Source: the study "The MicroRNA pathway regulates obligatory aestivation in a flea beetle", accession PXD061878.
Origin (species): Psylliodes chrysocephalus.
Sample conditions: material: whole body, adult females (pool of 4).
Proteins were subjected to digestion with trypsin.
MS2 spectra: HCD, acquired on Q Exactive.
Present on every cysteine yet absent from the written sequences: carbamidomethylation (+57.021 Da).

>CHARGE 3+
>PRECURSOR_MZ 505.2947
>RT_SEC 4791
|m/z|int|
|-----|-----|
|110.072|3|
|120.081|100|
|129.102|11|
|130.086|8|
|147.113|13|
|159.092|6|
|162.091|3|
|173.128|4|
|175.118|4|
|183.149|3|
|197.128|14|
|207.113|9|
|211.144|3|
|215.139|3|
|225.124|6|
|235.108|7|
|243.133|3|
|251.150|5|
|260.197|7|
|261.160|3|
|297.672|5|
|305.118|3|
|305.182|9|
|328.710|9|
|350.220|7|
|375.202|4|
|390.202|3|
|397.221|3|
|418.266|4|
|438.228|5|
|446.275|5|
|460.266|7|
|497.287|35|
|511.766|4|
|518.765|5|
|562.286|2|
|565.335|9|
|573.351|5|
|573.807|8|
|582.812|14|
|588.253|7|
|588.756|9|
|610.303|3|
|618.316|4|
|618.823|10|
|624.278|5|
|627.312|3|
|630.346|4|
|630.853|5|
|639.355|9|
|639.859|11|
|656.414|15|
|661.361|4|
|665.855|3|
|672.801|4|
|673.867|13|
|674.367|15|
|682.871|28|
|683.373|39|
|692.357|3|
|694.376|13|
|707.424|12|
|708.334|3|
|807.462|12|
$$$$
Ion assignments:
147.113	y(1)
305.182	y(3)
418.266	y(4)
565.335	y(5)
694.376	y(6)
807.462	y(7)
251.150	b(2)
350.220	b(3)
497.287	b(4)
297.672	b(5)++
707.424	b(6)
129.102	y(1)-H2O
130.086	y(1)-NH3
183.149	internal PL-CO
211.144	internal PL
215.139	internal LE-CO
225.124	internal LE-H2O
243.133	internal LE
261.160	internal FL
390.202	internal LEF
110.072	immonium H
120.081	immonium F
Ranking:
* HLVFPLLEFLSAK [0.90]
Elemental formula: C75H116N16O17; Backbone bonds with an ion: 10 of 12; Protein match: Eukaryotic translation initiation factor 3 subunit E (PSYICH_LOCUS14925, A0A9P0D885); Position in protein: 17-29; Neutral mass: 1512.862 Da